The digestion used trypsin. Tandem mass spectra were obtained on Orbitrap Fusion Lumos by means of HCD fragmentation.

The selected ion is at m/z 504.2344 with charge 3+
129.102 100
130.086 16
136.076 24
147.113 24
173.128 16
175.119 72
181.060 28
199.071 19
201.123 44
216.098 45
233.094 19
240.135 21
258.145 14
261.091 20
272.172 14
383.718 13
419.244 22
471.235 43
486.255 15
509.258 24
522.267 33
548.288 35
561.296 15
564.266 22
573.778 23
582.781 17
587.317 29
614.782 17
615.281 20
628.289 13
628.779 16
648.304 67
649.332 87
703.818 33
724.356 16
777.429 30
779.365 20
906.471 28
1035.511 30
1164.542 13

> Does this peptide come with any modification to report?
Modifications to report: none.

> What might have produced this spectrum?
SQMEEEKTEMIR
Match probability: 99%
Alternative assignments: none

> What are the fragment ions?
175.119 (y1), 199.071 (b2-NH3), 216.098 (b2), 233.094 (int. ME-CO), 240.135 (int. EK-H2O), 258.145 (int. EK), 261.091 (int. ME), 419.244 (y3), 509.258 (y8-H2O^2+), 548.288 (y4), 573.778 (y9-H2O^2+), 582.781 (y9^2+), 648.304 (y10^2+), 649.332 (y5), 703.818 (y11-NH3^2+), 777.429 (y6), 906.471 (y7), 1035.511 (y8)

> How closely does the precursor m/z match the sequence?
That is an error of +0.7 ppm, since the calculated m/z is 504.2341.

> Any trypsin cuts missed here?
Total missed: 1 (after K7).

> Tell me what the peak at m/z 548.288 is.
The ion observed at m/z 548.288 is y4. It represents the last 4 residues (EMIR), charge 1+.

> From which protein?
1-phosphatidylinositol 4,5-bisphosphate phosphodiesterase beta-1 (Plcb1, Q9Z1B3), residues 1089 to 1100; it is shared, with other genes numbering 1.